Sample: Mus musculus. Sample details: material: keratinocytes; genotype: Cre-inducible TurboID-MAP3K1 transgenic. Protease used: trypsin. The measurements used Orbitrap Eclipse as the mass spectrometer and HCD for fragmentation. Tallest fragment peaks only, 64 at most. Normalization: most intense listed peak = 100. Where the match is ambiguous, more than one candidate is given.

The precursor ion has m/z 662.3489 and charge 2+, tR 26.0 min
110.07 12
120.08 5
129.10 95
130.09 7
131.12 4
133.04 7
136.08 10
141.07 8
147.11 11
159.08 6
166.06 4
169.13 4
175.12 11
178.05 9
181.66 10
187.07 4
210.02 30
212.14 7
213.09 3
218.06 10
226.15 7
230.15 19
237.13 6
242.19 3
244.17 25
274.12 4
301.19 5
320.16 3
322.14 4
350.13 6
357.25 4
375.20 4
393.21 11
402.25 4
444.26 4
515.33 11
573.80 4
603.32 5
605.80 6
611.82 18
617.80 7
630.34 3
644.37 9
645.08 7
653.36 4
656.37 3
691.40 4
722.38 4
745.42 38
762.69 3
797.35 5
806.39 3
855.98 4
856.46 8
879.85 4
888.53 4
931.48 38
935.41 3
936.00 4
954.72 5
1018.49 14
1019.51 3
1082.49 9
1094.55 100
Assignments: y1 = 175.12 | y3 = 402.25 | y4 = 515.33 | y5 = 644.37 | y6 = 745.42 | y7 = 931.48 | y8 = 1094.55 | y9^2 = 611.82 | b2 = 230.15 | b3 = 393.21 | y9-NH3^2 = 603.32 | b2-H2O = 212.14 | b3-H2O = 375.20 | b8-H2O = 1018.49 | YE[Carbamidomethyl]-CO internal = 322.14 | YE[Carbamidomethyl] internal = 350.13 | immonium Y = 136.08
Proposed sequence: TKYE[Carbamidomethyl]TELNLR
Confidence in the match: fairly high, 90%
Modifications: carbamidomethylation on E4 | Precursor error: +0.2 ppm | Explained intensity: 44% | Cleavages seen: 8 of 9 | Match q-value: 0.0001 | Precursor neutral mass: 1322.683 Da